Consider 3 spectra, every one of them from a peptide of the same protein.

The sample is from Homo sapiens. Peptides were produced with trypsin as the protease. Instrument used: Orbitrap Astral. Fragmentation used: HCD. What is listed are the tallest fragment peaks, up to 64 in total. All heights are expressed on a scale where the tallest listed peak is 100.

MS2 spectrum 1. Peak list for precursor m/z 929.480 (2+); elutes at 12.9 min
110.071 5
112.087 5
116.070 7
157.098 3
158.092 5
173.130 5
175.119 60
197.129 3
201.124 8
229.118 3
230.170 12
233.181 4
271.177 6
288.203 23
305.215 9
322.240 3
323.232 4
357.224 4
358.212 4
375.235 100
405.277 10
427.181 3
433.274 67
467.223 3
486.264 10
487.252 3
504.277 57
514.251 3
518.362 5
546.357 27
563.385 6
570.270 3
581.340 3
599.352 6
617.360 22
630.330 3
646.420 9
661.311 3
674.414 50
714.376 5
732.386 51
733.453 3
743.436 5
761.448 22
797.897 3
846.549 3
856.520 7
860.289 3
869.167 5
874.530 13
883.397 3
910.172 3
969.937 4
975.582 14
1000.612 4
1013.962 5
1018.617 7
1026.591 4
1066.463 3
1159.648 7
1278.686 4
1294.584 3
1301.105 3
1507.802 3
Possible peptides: {"(+304.21)-QLQSLTC(+47.98)DLESLR": 0.90}
Matched peaks:
110.071 5 unassigned
112.087 5 R-NH3 immonium
116.070 7 unassigned
157.098 3 unassigned
158.092 5 y1-NH3
173.130 5 int(SL-CO)
175.119 60 y1
197.129 3 unassigned
201.124 8 int(SL)
229.118 3 int(DL)
230.170 12 unassigned
233.181 4 unassigned
271.177 6 y2-NH3
288.203 23 y2
305.215 9 intact tag
322.240 3 unassigned
323.232 4 unassigned
357.224 4 y3-H2O
358.212 4 y3-NH3
375.235 100 y3
405.277 10 a1
427.181 3 unassigned
433.274 67 b1
467.223 3 unassigned
486.264 10 y4-H2O
487.252 3 y4-NH3
504.277 57 y4
514.251 3 unassigned
518.362 5 a2
546.357 27 b2
563.385 6 unassigned
570.270 3 unassigned
581.340 3 unassigned
599.352 6 y5-H2O
617.360 22 y5
630.330 3 unassigned
646.420 9 a3
661.311 3 unassigned
674.414 50 b3
714.376 5 y6-H2O
732.386 51 y6
733.453 3 a4
743.436 5 b4-H2O
761.448 22 b4
797.897 3 unassigned
846.549 3 unassigned
856.520 7 b5-H2O
860.289 3 unassigned
869.167 5 unassigned
874.530 13 b5
883.397 3 unassigned
910.172 3 unassigned
969.937 4 unassigned
975.582 14 b6
1000.612 4 unassigned
1013.962 5 unassigned
1018.617 7 unassigned
1026.591 4 unassigned
1066.463 3 unassigned
1159.648 7 unassigned
1278.686 4 unassigned
1294.584 3 y11-H2O
1301.105 3 unassigned
1507.802 3 unassigned

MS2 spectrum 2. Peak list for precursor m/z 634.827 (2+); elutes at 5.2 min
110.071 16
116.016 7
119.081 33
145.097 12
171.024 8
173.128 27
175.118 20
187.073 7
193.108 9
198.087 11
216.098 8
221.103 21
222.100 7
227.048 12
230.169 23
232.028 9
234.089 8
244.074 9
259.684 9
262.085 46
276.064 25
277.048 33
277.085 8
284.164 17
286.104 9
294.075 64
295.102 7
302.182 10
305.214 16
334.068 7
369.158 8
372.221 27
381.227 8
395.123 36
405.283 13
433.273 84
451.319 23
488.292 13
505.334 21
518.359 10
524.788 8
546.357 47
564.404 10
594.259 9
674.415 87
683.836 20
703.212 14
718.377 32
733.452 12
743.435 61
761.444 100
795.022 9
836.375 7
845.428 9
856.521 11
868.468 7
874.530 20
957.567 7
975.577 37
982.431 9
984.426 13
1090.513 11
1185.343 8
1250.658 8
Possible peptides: {"(+304.21)-QLQSLTC(+57.02)D": 0.99}
Matched peaks:
110.071 16 unassigned
116.016 7 unassigned
119.081 33 unassigned
145.097 12 unassigned
171.024 8 unassigned
173.128 27 unassigned
175.118 20 unassigned
187.073 7 unassigned
193.108 9 unassigned
198.087 11 int(QS-H2O)
216.098 8 int(QS)
221.103 21 unassigned
222.100 7 unassigned
227.048 12 unassigned
230.169 23 unassigned
232.028 9 unassigned
234.089 8 int(TC(+57.02)-CO)
244.074 9 int(TC(+57.02)-H2O)
259.684 9 unassigned
262.085 46 int(TC(+57.02))
276.064 25 y2-H2O
277.048 33 unassigned
277.085 8 unassigned
284.164 17 unassigned
286.104 9 unassigned
294.075 64 y2
295.102 7 unassigned
302.182 10 unassigned
305.214 16 intact tag
334.068 7 unassigned
369.158 8 unassigned
372.221 27 unassigned
381.227 8 unassigned
395.123 36 y3
405.283 13 unassigned
433.273 84 b1
451.319 23 unassigned
488.292 13 unassigned
505.334 21 unassigned
518.359 10 a2
524.788 8 unassigned
546.357 47 b2
564.404 10 unassigned
594.259 9 unassigned
674.415 87 b3
683.836 20 unassigned
703.212 14 unassigned
718.377 32 unassigned
733.452 12 a4
743.435 61 b4-H2O
761.444 100 b4
795.022 9 unassigned
836.375 7 y7
845.428 9 unassigned
856.521 11 b5-H2O
868.468 7 unassigned
874.530 20 b5
957.567 7 b6-H2O
975.577 37 b6
982.431 9 unassigned
984.426 13 unassigned
1090.513 11 unassigned
1185.343 8 unassigned
1250.658 8 unassigned

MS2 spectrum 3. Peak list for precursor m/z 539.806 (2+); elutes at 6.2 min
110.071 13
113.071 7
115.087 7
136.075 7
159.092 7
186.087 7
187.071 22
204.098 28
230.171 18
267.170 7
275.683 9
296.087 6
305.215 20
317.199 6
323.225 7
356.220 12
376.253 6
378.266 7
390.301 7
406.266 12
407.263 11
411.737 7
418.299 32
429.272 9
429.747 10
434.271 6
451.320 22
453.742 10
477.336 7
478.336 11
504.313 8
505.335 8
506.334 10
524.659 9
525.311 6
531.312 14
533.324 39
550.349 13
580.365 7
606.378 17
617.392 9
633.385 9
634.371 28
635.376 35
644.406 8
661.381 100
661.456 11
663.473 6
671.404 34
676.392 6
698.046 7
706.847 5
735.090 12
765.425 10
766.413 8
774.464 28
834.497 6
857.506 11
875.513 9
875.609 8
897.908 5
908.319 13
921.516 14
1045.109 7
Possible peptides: {"(+304.21)-LDQLTAN": 0.90}
Matched peaks:
110.071 13 unassigned
113.071 7 unassigned
115.087 7 unassigned
136.075 7 unassigned
159.092 7 unassigned
186.087 7 y2-H2O
187.071 22 y2-NH3
204.098 28 y2
230.171 18 unassigned
267.170 7 unassigned
275.683 9 unassigned
296.087 6 unassigned
305.215 20 intact tag
317.199 6 unassigned
323.225 7 unassigned
356.220 12 unassigned
376.253 6 unassigned
378.266 7 unassigned
390.301 7 a1
406.266 12 unassigned
407.263 11 unassigned
411.737 7 unassigned
418.299 32 b1
429.272 9 unassigned
429.747 10 unassigned
434.271 6 unassigned
451.320 22 unassigned
453.742 10 unassigned
477.336 7 unassigned
478.336 11 unassigned
504.313 8 unassigned
505.335 8 unassigned
506.334 10 unassigned
524.659 9 unassigned
525.311 6 unassigned
531.312 14 unassigned
533.324 39 b2
550.349 13 unassigned
580.365 7 unassigned
606.378 17 unassigned
617.392 9 unassigned
633.385 9 a3
634.371 28 unassigned
635.376 35 unassigned
644.406 8 unassigned
661.381 100 b3
661.456 11 unassigned
663.473 6 unassigned
671.404 34 unassigned
676.392 6 unassigned
698.046 7 unassigned
706.847 5 unassigned
735.090 12 unassigned
765.425 10 unassigned
766.413 8 unassigned
774.464 28 b4
834.497 6 unassigned
857.506 11 b5-H2O
875.513 9 b5
875.609 8 unassigned
897.908 5 unassigned
908.319 13 unassigned
921.516 14 unassigned
1045.109 7 unassigned

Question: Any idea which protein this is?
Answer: Glial fibrillary acidic protein (GFAP, P14136).

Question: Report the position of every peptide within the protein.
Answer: LDQLTAN (127-133), QLQSLTCD (288-295), QLQSLTCDLESLR (288-300).

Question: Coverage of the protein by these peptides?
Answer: They account for 20 of the protein's 432 residues (5%).